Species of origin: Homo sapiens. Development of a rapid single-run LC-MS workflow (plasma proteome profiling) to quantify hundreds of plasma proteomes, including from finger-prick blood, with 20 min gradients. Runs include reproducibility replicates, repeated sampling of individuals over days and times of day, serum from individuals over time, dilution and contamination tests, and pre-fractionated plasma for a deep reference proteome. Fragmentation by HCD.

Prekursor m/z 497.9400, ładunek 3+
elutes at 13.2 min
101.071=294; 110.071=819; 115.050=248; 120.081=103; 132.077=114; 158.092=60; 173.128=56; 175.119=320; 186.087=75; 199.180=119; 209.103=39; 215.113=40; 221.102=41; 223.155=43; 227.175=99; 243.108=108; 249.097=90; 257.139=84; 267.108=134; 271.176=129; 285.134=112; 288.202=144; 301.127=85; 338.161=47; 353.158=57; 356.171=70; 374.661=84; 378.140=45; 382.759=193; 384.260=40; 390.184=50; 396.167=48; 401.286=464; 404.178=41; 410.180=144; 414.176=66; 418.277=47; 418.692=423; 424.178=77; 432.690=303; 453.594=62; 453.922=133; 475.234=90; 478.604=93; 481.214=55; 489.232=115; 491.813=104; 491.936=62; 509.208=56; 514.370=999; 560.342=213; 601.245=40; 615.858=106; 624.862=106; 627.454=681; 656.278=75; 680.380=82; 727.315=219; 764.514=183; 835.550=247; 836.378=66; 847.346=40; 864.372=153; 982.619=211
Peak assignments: y(4) 514.37 | imm H 110.07 | y(5) 627.45 | y(3) 401.29 | y(1) 175.12 | b(8) 2+ 432.69 | imm Q 101.07 | b(2) 115.05 | y(7) 835.55 | b(7) 727.32 | y(9) 2+ 560.34 | y(8) 982.62 | y(6) 2+ 382.76 | y(6) 764.51 | b(8) 864.37 | y(2) 288.20 | int EH 267.11 | y(2)-NH3 271.18 | int LL-CO 199.18 | b(9) 2+ 489.23 | int HF 285.13 | b(3) 243.11 | y(10)-H2O 2+ 615.86 | y(10) 2+ 624.86 | y(8) 2+ 491.81 | imm F 120.08 | int LL 227.18 | y(12) 3+ 478.60 | int EH-H2O 249.10 | int HF-CO 257.14 | y(11)-NH3 2+ 680.38 | b(8)-NH3 2+ 424.18 | b(6) 656.28 | int GQ 186.09 | int HFA 356.17 | int EHF 414.18 | a(8) 836.38 | p-NH3 3+ 491.94 | y(1)-NH3 158.09 | b(5) 509.21 | a(5) 481.21 | int EHF-H2O 396.17 | y(7) 2+ 418.28 | b(8)-NH3 847.35 | y(3)-NH3 384.26 | a(3) 215.11 | int AH 209.10
Likeliest peptide: GGQEHFAHLLILR with an M+1 precursor
Posterior probability: 0.90
Formula: C68H107N21O17
Monoisotopic mass: 1489.8154 Da
Bonds covered: 12 of 12
From protein: Alpha-1-acid glycoprotein 1 (ORM1, P02763)
Precursor neutral mass: 1490.798 Da (M+1 peak)